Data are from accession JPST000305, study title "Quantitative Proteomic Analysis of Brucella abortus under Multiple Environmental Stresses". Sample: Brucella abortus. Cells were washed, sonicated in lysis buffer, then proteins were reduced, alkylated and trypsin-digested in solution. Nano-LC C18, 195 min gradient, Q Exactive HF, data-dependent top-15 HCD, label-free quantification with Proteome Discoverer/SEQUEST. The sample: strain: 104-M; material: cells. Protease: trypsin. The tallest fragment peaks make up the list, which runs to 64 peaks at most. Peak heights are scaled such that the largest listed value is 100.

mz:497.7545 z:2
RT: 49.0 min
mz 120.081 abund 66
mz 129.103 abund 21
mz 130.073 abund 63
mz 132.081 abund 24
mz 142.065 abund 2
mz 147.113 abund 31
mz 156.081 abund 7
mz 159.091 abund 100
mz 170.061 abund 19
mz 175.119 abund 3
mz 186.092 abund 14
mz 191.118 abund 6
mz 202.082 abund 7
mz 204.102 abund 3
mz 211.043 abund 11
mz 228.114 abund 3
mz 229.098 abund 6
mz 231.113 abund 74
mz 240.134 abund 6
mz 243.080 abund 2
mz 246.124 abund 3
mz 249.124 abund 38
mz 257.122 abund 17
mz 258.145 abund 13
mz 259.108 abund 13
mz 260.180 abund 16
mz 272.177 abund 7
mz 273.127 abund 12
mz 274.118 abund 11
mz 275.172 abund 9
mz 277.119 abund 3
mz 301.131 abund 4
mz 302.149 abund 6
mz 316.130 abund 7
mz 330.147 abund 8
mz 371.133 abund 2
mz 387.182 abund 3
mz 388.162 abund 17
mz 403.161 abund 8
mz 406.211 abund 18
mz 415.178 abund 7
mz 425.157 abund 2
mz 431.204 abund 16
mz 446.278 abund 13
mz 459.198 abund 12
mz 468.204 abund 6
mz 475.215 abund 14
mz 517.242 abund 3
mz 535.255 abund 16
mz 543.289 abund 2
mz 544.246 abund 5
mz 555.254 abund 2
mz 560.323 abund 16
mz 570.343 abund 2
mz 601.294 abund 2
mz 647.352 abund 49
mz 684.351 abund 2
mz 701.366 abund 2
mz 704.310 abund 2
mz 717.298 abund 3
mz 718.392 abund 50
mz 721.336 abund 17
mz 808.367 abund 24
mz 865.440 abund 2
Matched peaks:
120.08: immonium F
129.10: y(1)-H2O
147.11: y(1)
159.09: immonium W
202.08: internal SN
249.12: a(2)
259.11: b(2)-H2O
277.12: b(2)
301.13: internal NW
330.15: b(3)-H2O
388.16: internal SNW
446.28: y(3)
459.20: internal ASNW
543.29: y(4)-NH3
560.32: y(4)
647.35: y(5)
701.37: y(6)-NH3
717.30: b(6)-H2O
718.39: y(6)
Top candidate: EFASNWIK
Chance of being right: 0.99
Other contenders: none close
Modifications: none
Molecular formula: C47H67N11O13
Explained intensity: 48%
Backbone bonds with an ion: 5 of 7
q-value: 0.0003
Protein's organism: Brucella abortus
Another precursor seems to contribute: WSWEMQK [z=2] - b(2) 274.12, y(2) 275.17, y(3) 406.21, y(4) 535.26, y(5) 721.34, y(6) 808.37